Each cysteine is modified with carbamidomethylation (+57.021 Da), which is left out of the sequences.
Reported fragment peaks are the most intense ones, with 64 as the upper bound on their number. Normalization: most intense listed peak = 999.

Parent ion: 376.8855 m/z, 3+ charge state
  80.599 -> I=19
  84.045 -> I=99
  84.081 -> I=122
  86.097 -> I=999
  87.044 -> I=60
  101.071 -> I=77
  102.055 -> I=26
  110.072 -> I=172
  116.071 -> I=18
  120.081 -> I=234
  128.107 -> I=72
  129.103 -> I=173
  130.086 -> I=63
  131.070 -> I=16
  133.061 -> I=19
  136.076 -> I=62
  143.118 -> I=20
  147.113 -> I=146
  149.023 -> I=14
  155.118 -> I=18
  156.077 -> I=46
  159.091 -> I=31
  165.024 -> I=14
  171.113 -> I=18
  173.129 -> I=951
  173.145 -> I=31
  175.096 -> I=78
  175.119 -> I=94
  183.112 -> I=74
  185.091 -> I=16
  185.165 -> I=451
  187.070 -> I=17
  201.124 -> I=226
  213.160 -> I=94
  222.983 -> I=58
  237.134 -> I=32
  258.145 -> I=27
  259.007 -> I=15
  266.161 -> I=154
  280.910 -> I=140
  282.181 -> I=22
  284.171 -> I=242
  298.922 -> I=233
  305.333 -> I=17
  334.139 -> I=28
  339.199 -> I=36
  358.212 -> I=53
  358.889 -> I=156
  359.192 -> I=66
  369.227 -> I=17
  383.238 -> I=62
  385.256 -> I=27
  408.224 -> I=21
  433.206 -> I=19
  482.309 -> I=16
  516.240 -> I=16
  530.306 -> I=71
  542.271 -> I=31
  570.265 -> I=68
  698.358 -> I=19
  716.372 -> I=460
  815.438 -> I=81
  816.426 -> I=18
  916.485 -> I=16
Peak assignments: {"Imm-E-H2O": 84.045, "Imm-K-NH3": 84.081, "Imm-L/I": 86.097, "Imm-E": 102.055, "Imm-H": 110.072, "Imm-F": 120.081, "y1-H2O": 129.103, "y1-NH3": 130.086, "y1": 147.113, "int(VT-CO)": 173.129, "int(VT-H2O)": 183.112, "a2": 185.165, "int(GE)": 187.070, "int(VT)": 201.124, "b2": 213.160, "int(VH)": 237.134, "int(TVG)": 258.145, "y2-H2O": 266.161, "y2": 284.171, "int(GEF)": 334.139, "y3": 383.238, "y7^2+": 408.224, "int(VGEF)": 433.206, "y4": 530.306, "y6-H2O": 698.358, "y6": 716.372, "y7": 815.438, "y8": 916.485}
Leading candidate: IVTVGEFVHK, probability 0.99
PTMs: none | Precursor mass error: +0.7 ppm | Bonds covered: 7 of 9 | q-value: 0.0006 | Source protein: Endonuclease/exonuclease/phosphatase domain-containing protein (BJF96_g9246, A0A2J8FC20) | Taxon: Verticillium dahliae | Neutral mass: 1127.635 Da | Order not fixed by the main ion series: I1-V2, G5-E6

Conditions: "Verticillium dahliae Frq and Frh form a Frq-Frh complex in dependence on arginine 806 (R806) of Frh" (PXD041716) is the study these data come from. Species of origin: Verticillium dahliae JR2. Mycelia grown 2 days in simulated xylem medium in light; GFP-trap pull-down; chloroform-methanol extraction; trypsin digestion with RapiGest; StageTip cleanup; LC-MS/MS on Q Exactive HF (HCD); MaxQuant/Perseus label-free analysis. Sample details: strain: JR2; material: mycelium; medium: simulated xylem medium; time: 2 days; extract: GFP pull-down eluate. The proteins were cleaved with trypsin. Acquisition was done on Q Exactive HF. Multiply charged fragments may be listed at their singly charged m/z, since the data were charge-deconvoluted.